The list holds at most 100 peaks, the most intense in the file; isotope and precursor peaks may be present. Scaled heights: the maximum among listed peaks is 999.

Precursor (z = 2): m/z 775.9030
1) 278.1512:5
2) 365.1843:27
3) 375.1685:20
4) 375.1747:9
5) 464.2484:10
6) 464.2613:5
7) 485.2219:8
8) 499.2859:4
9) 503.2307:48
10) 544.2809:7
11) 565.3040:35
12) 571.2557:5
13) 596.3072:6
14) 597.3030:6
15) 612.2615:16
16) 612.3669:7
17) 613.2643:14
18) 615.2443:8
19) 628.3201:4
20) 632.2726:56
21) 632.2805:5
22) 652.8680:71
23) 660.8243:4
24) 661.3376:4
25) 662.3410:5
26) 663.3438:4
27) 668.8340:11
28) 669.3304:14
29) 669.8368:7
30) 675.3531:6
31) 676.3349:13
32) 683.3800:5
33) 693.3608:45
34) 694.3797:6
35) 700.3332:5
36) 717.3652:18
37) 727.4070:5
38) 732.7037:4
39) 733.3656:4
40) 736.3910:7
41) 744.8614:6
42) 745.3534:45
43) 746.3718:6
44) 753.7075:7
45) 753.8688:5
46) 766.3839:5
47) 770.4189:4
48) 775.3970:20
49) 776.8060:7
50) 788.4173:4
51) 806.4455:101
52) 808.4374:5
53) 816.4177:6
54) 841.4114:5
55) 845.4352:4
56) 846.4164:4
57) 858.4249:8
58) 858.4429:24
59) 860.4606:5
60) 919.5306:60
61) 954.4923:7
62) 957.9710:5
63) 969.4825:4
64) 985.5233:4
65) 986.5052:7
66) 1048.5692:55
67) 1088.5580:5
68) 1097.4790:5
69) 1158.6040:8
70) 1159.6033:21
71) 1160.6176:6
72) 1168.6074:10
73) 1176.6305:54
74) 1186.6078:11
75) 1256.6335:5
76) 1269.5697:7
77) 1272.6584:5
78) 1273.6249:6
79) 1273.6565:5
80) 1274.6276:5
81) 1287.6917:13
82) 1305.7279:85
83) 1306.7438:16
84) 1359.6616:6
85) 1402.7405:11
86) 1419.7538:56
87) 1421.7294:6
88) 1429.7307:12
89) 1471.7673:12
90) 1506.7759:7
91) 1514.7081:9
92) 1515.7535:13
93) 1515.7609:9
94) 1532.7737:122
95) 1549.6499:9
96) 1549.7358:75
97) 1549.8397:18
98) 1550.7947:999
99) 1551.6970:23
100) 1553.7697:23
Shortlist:
1. MDKQEILQTVSMK | very high
Modified residues: none
Elemental formula: C65H115N17O22S2
Monoisotopic mass: 1549.7844 Da
Precursor mass error: +4.5 ppm
Backbone bonds with an ion: 11 of 12
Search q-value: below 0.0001
Protein: 3-oxoacyl-ACP synthase (D1632_07370, A0A3M7LFB3)
Measured neutral mass: 1549.791 Da
Labelled peaks: 278.1512 -> y2 | 365.1843 -> y3 | 375.1685 -> b3 | 464.2484 -> y4 | 485.2219 -> b4-H2O | 499.2859 -> int KQEI | 503.2307 -> b4 | 544.2809 -> b9++ | 565.3040 -> y5 | 615.2443 -> b5-NH3 | 628.3201 -> b11-H2O++ | 632.2726 -> b5 | 652.8680 -> y11++ | 675.3531 -> y6-H2O | 676.3349 -> y6-NH3 | 693.3608 -> y6 | 717.3652 -> a6 | 745.3534 -> b6 | 806.4455 -> y7 | 841.4114 -> b7-NH3 | 858.4429 -> b7 | 919.5306 -> y8 | 969.4825 -> b8-NH3 | 986.5052 -> b8 | 1048.5692 -> y9 | 1158.6040 -> y10-H2O | 1159.6033 -> y10-NH3 | 1168.6074 -> b10-H2O | 1176.6305 -> y10 | 1186.6078 -> b10 | 1256.6335 -> b11-NH3 | 1273.6249 -> b11 | 1274.6276 -> b11 M+1 | 1287.6917 -> y11-NH3 | 1402.7405 -> y12-NH3 | 1419.7538 -> y12 | 1550.7947 -> parent

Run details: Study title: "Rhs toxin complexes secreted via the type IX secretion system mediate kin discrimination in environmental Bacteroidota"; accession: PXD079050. Sampled organism(s): Chryseobacterium nematophagum. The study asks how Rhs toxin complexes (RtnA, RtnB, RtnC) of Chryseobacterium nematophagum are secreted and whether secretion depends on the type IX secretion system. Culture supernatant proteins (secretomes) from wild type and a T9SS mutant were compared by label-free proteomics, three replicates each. Conditions of this sample: material: culture supernatant (secreted proteins); time: overnight culture; extract: TCA precipitation. The proteins had been digested by trypsin. The measurements were made on timsTOF HT.